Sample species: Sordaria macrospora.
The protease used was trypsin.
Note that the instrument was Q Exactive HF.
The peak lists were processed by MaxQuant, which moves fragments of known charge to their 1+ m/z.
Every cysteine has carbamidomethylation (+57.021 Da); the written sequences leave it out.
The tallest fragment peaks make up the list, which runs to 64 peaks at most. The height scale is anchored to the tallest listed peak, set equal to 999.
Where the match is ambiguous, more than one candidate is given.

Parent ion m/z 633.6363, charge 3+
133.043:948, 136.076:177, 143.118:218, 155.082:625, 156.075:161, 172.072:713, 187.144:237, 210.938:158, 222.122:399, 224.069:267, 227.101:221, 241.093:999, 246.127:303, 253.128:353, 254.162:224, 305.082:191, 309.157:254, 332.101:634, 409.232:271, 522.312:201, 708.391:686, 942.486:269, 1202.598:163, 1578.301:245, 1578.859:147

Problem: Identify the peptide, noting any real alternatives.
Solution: GNCIGPETQSFWLRPH
Confidence: 0.99

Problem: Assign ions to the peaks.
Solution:
imm C(cam) 133.043
y1+ 156.075
b2+ 172.072
y2+ 253.128
b3+ 332.101
y3+ 409.232
y4+ 522.312
y5+ 708.391
y7+ 942.486

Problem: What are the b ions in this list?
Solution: b2 and b3.

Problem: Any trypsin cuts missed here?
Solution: Zero missed sites.